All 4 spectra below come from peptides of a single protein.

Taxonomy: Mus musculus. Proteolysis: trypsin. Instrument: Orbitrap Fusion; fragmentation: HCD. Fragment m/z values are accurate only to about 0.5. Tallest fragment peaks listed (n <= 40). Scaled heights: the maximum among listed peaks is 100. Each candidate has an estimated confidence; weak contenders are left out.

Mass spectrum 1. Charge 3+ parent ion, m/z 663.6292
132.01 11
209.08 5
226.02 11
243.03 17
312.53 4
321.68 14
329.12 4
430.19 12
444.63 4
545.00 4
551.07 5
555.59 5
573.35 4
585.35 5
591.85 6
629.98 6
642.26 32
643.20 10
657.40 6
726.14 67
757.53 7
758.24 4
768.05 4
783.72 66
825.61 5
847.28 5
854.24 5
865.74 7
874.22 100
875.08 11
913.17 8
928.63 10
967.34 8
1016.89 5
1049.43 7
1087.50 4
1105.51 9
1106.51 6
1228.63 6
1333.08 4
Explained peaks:
226.02  b2-17
243.03  b2
321.68  y6^2+
329.12  y3
430.19  y4
573.35  b11^2+
642.26  y6
643.20  y6 13C
825.61  y16^2+
854.24  b8
874.22  y17^2+
Top candidate: NQPSRPSSCSTSDPDTPGR
ID confidence: 99%
Other candidates: none

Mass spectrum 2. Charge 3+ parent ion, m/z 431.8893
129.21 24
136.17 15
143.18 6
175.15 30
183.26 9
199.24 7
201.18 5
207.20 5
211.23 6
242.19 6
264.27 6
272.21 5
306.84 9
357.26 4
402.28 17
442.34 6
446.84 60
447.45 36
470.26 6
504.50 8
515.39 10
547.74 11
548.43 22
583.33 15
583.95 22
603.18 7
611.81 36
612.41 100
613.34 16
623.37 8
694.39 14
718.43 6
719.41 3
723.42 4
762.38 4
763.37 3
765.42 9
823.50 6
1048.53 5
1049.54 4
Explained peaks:
129.21  b2
136.17  Y immonium
175.15  y1
272.21  y2-18
402.28  b5
504.50  y8^2+
515.39  b6
547.74  y9^2+
583.33  y10^2+
611.81  y11^2+
623.37  y5
Top candidate: AGASDIRGYLDR
ID confidence: 99%
Other candidates: none

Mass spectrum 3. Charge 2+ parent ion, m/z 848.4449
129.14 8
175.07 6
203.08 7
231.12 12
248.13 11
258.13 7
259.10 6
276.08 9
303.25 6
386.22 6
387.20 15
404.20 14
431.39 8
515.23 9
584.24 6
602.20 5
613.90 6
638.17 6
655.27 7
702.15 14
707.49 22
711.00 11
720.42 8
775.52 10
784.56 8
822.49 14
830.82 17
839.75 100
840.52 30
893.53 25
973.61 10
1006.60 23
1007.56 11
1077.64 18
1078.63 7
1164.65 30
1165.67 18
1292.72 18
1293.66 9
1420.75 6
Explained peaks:
129.14  y1-18
248.13  a2
258.13  b2-18
276.08  b2
303.25  y2
386.22  b3-18
387.20  b3-17
404.20  b3
431.39  y3
515.23  b4-17
602.20  b5-17
702.15  y12-18^2+
707.49  y5
711.00  y12^2+
784.56  y13^2+
822.49  y6
839.75  prec-18^2+
893.53  y7
1006.60  y8
1007.56  y8 13C
1077.64  y9
1078.63  y9 13C
1164.65  y10
1165.67  y10 13C
1292.72  y11
1293.66  y11 13C
1420.75  y12
Top candidate: QFQQSALADYIQRK
ID confidence: 99%
Other candidates: none

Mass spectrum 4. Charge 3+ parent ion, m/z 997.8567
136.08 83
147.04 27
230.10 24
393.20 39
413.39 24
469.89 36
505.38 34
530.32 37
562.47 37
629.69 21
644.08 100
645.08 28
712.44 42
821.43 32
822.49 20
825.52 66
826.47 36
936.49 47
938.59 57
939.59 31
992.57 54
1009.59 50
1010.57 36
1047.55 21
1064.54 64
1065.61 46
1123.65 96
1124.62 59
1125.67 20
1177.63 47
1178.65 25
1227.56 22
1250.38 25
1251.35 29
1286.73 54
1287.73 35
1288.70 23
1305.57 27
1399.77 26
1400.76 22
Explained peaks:
136.08  Y immonium
147.04  y1
393.20  y3
413.39  b7^2+
469.89  b8^2+
505.38  b9^2+
530.32  y4
562.47  b10^2+
644.08  b11^2+
712.44  b6
821.43  y6
822.49  y6 13C
825.52  b7
826.47  b7 13C
936.49  y7
938.59  b8
939.59  b8 13C
1009.59  b9
1010.57  b9 13C
1047.55  y8-17
1064.54  y8
1065.61  y8 13C
1123.65  b10
1124.62  b10 13C
1177.63  y9
1178.65  y9 13C
1286.73  b11
1287.73  b11 13C
1305.57  y10
1399.77  b12
1400.76  b12 13C
Top candidate: ERVVLDILANYLSAEQLQDYQHFVK
ID confidence: 99%
Other candidates: none

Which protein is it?
Protein Shroom3 (Shroom3, Q9QXN0).